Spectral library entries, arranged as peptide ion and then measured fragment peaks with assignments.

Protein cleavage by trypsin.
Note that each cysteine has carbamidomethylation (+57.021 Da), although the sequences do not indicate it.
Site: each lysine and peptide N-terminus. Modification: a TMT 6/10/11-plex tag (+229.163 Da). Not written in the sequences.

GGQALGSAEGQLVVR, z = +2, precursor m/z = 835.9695
[117.062, 4],
[132.139, 7],
[135.040, 5],
[142.096, 17],
[155.121, 4],
[157.108, 4] y1-H2O+,
[158.093, 15] y1-NH3+,
[159.076, 9] SA internal,
[159.133, 6],
[169.058, 4],
[170.092, 5],
[175.118, 100] y1+,
[176.158, 12],
[186.085, 7] GQ internal,
[187.143, 4],
[188.096, 3],
[188.157, 7],
[196.076, 3],
[203.179, 3],
[230.170, 32] cleaved tag,
[257.161, 8] y2-NH3+,
[259.193, 4] a1+,
[285.173, 4],
[287.195, 8] b1+,
[317.143, 6],
[344.208, 5] b2+,
[345.137, 4] GSAE internal,
[356.223, 4] y3-NH3+,
[376.286, 4],
[416.072, 5],
[441.215, 5],
[470.319, 4],
[471.267, 4],
[472.273, 7] b3+,
[491.756, 4],
[529.754, 4],
[538.288, 4],
[543.306, 22] b4+,
[588.327, 4],
[614.388, 4] y5+,
[628.398, 5] a5+,
[640.841, 4],
[649.846, 7],
[650.345, 10],
[656.392, 30] b5+,
[660.323, 4],
[671.424, 24] y6+,
[672.385, 3],
[672.418, 18],
[699.380, 5],
[713.406, 4] b6+,
[714.413, 6],
[759.944, 5],
[771.358, 5],
[772.456, 5],
[778.362, 5],
[794.945, 3],
[799.087, 5],
[800.452, 10] b7+,
[800.894, 3],
[803.943, 7],
[804.448, 12],
[804.935, 4],
[805.923, 6],
[812.966, 5],
[813.763, 5],
[815.466, 7],
[817.958, 5],
[826.962, 20] precursor-H2O++,
[827.419, 5],
[827.456, 41] precursor-NH3++,
[827.932, 3],
[828.486, 7],
[837.669, 5],
[838.441, 4],
[838.891, 4],
[839.347, 4],
[839.676, 4],
[841.937, 5],
[843.483, 4] a8+,
[871.490, 11] b8+,
[872.495, 12] b8+ M+1,
[958.523, 4] y9+,
[972.547, 4],
[1000.528, 19] b9+,
[1015.547, 20] y10+,
[1057.537, 5],
[1057.558, 3] b10+,
[1078.033, 5],
[1128.627, 6] y11+,
[1129.637, 8] y11+ M+1,
[1130.620, 4],
[1186.622, 6],
[1199.657, 4],
[1199.682, 10] y12+,
[1298.681, 4] b12+,
[1299.690, 7],
[1496.820, 7] b14+,
[1514.785, 5],
[1517.827, 5]
Estimated probability: 99%

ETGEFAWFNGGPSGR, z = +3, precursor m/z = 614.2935
[103.053, 2],
[110.077, 2],
[113.092, 3],
[115.051, 3] GG internal,
[115.087, 2],
[116.070, 2],
[120.080, 78] Imm-F,
[132.080, 26],
[133.060, 7],
[136.077, 2],
[141.063, 2],
[142.063, 6],
[147.090, 2],
[155.080, 2] GP internal,
[157.096, 3],
[158.090, 7] y1-NH3+,
[159.090, 100] Imm-W,
[168.079, 3],
[170.057, 8],
[171.062, 2],
[172.068, 2],
[175.121, 6] y1+,
[176.113, 2],
[182.055, 2],
[183.076, 2],
[185.086, 2],
[187.087, 2],
[215.112, 2] y2-NH3+,
[230.167, 5] cleaved tag,
[232.141, 2] y2+,
[256.104, 2],
[337.113, 2],
[338.142, 2],
[359.209, 3] b1+,
[416.226, 10] y4+,
[425.238, 2],
[432.714, 3],
[432.730, 3],
[433.223, 2],
[446.709, 2],
[472.206, 3],
[473.244, 6] y5+,
[476.253, 2],
[480.719, 4] y9-NH3++,
[488.246, 2],
[491.738, 3],
[505.752, 2],
[517.277, 5] b3+,
[524.257, 2],
[526.752, 2],
[529.246, 3],
[530.267, 17] y6+,
[549.764, 2],
[580.186, 2],
[582.255, 2],
[583.276, 2],
[592.640, 3],
[608.287, 2] precursor-H2O+++,
[609.288, 3],
[610.258, 2],
[618.322, 5],
[619.335, 5],
[623.398, 2],
[627.282, 8] y7-NH3+,
[630.282, 2],
[639.313, 2],
[642.300, 2],
[644.308, 37] y7+,
[646.323, 42] b4+,
[650.329, 2],
[655.278, 3],
[656.272, 3],
[660.307, 2],
[720.826, 3],
[723.327, 2],
[725.182, 3],
[725.416, 2],
[765.396, 8] a5+,
[766.385, 2],
[773.366, 2] y8-H2O+,
[774.345, 8] y8-NH3+,
[785.814, 2],
[791.377, 30] y8+,
[793.389, 35] b5+,
[803.418, 2],
[829.276, 2],
[836.434, 8] a6+,
[838.537, 2],
[864.430, 56] b6+,
[882.454, 4],
[960.433, 3] y9-NH3+,
[977.453, 10] y9+,
[979.456, 2],
[979.748, 2],
[1022.501, 3],
[1023.528, 2],
[1050.510, 4] b7+,
[1051.508, 4] b7+ M+1,
[1068.498, 2],
[1425.671, 2] b11+
Estimated probability: 90%